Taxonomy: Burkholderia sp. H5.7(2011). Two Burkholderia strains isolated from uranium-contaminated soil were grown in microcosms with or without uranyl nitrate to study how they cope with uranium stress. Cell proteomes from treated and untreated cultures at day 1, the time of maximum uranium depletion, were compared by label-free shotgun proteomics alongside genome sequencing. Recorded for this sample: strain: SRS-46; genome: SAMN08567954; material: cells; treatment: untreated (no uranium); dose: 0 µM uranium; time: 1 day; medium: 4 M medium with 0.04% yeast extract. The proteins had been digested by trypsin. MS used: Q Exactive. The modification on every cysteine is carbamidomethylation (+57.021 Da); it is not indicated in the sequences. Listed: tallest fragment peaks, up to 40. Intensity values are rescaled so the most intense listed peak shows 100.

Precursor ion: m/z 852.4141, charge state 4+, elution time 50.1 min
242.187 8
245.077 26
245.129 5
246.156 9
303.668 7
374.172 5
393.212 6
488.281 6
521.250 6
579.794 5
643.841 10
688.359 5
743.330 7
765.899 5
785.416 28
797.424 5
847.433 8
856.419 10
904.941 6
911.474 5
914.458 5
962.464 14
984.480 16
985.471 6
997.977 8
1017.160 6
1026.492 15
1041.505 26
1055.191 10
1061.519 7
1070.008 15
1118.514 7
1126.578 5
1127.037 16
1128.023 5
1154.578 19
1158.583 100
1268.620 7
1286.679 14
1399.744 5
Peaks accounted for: 246.156 [y2 +AR]; 488.281 [y4 +LE]; 688.359 [y6 +AE]; 785.416 [y7 +P]; 393.212 [y7²⁺]; 914.458 [y8 +E]; 1061.519 [y9 +F]; 1158.583 [y10 +P]; 579.794 [y10²⁺]; 1286.679 [y11 +K]; 643.841 [y11²⁺]; 1399.744 [y12 +L]; 765.899 [y13²⁺ +M]; 847.433 [y14²⁺ +Y]; 904.941 [y15²⁺ +D]; 962.464 [y16²⁺ +D]; 997.977 [y17²⁺ +A]; 1026.492 [y18²⁺ +G]; 1070.008 [y19²⁺ +S]; 1127.037 [y20²⁺ +N]; 1017.160 [y27³⁺]; 245.077 [b2 +DE]; 743.330 [b6]; 856.419 [b7 +I]; 984.480 [b8 +Q]; 1041.505 [b9 +G]; 521.250 [b9²⁺]; 1154.578 [b10 +L]; 1268.620 [b11 +N]; 1118.514 [y20-NH3²⁺]; 1126.578 [a10]; 242.187 [internal LK]; 245.129 [internal PF]; 374.172 [internal PFE]
Putative IDs:
  DELNDRIQGLNSGADDYMLKPFEPAELEAR	very strong, 99%
Precursor error: +3.7 ppm
Matched intensity: 92%
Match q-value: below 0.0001
Protein: DNA-binding response regulator (basR_6, A0A081V8M4)
Precursor neutral mass: 3405.627 Da